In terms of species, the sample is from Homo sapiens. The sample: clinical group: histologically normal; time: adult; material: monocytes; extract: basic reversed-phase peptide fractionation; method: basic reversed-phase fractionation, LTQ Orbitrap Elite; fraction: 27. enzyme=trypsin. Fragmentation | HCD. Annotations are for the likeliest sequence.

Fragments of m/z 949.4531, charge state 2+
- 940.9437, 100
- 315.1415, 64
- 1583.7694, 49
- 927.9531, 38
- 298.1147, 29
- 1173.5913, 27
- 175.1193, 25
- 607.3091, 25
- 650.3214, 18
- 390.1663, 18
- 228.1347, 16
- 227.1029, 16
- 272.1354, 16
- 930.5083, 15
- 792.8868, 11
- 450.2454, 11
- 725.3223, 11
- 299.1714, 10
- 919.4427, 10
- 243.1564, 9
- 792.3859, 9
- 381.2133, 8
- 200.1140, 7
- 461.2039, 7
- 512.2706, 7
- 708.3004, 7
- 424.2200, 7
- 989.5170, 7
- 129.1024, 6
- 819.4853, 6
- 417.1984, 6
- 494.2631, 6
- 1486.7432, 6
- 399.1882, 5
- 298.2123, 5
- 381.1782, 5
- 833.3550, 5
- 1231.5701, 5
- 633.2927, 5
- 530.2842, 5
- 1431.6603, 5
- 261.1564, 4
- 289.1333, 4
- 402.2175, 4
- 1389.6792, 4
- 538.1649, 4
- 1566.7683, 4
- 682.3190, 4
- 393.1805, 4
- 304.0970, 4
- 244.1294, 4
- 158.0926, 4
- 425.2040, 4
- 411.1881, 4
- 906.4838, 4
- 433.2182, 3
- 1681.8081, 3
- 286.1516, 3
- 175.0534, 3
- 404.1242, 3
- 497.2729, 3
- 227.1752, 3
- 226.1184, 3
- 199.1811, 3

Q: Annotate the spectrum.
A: 175.1193 y1+ +R; 450.2454 y3+ +FQ; 650.3214 y5+ +AE; 989.5170 y8+ +PLE; 1173.5913 y10+ +PS; 1389.6792 y12+ +SE; 1583.7694 y14+ +PP; 792.3859 y14++; 200.1140 b1+ +(carb)-R; 315.1415 b2+ +D; 725.3223 b6+; 158.0926 y1-NH3+; 286.1516 y2-NH3+; 433.2182 y3-NH3+; 633.2927 y5-NH3+; 1566.7683 y14-NH3+; 298.1147 b2-NH3+; 708.3004 b6-NH3+; 1231.5701 b11-NH3+; 1431.6603 b13-NH3+; 940.9437 p-NH3++; 227.1029 internal EP; 411.1881 internal PPSE; 792.8868 y14++ M+1

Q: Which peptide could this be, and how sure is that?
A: (carb)-RDPPSEPSPLEAEFQR, 99%

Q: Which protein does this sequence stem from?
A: Receptor-type tyrosine-protein phosphatase C (PTPRC, P08575), residues 935 to 950.